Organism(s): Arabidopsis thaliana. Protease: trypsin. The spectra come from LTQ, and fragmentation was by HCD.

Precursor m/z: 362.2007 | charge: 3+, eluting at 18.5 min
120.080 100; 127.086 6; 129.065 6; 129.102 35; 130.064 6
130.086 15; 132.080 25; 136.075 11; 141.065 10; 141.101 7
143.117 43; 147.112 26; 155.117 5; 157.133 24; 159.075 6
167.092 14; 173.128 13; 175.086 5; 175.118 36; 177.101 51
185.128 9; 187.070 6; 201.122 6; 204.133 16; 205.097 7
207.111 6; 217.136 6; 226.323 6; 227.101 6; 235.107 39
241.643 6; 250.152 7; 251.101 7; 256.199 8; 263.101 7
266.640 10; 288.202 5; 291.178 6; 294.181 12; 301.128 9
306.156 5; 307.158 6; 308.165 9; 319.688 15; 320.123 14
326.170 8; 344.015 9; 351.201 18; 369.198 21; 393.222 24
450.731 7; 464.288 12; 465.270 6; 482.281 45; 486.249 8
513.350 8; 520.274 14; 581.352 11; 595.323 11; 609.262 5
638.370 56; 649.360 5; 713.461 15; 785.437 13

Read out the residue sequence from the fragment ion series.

The precursor, m/z 362.2007 with charge state 3+, has neutral mass 1083.580 Da.

For the y series, read from the C-terminus and start from water plus a proton (19.018):
y1 175.118: +156.100 = R
y2 369.198: +194.080 = H(+57.02)
y3 482.281: +113.083 = L/I
y4 581.352: +99.071 = V
y5 638.370: +57.018 = G
y6 785.437: +147.067 = F
What remains between the final y ion and the whole peptide (MH+)? 299.15 = a gap, perhaps L/I + W

Reading, N- to C-terminus: [299.15]FGVLH[Carbamidomethyl]R (unresolved stretches are given as masses). Leu and Ile weigh the same, so both are written L.

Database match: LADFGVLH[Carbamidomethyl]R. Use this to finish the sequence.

LAD accounts for the 299.15 gap (calc. 299.148).
Peptide mass: 1083.583 Da (calculated).

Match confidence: 90%
Matched peaks: immonium F (120.080); y5 (638.370); y3 (482.281); y1 (175.118); a2 (157.133); y6^2 (393.222); y2 (369.198); y5^2 (319.688); int(DFG) (320.123); y6 (785.437); y4 (581.352); b2 (185.128); y8^2 (486.249); y7^2 (450.731); y3^2 (241.643); y4^2 (291.178)